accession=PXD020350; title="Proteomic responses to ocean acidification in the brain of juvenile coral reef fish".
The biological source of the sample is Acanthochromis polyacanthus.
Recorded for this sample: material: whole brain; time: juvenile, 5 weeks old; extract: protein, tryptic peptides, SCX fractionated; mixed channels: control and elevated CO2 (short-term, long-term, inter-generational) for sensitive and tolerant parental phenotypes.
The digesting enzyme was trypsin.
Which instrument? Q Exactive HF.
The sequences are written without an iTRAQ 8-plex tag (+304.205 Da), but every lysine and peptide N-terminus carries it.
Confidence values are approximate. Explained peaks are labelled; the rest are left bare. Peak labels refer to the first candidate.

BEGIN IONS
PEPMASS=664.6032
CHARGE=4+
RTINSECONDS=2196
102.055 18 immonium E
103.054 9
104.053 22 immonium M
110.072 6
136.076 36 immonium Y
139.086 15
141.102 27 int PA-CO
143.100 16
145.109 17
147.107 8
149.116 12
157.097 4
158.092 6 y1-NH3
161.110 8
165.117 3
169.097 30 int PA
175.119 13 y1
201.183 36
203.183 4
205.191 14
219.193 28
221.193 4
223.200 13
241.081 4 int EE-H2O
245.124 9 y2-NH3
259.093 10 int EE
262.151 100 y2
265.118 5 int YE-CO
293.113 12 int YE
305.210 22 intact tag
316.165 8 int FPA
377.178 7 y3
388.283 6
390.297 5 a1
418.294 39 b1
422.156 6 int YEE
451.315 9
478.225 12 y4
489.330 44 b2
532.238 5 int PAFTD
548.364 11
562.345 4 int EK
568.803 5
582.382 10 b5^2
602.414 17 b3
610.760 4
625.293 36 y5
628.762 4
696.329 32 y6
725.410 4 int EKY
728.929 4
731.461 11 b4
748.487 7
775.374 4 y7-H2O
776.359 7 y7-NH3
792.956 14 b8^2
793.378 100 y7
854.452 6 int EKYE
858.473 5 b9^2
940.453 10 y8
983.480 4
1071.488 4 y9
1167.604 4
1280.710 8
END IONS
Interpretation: LAIEKYEEMFPAFTDSR
ID confidence: 99%
Mods: only the fixed ones
Chemical formula: C107[13C]14H187N27[15N]2O35S
Precursor error: -1.4 ppm
Matched intensity: 73%
Bond coverage: 14 of 16
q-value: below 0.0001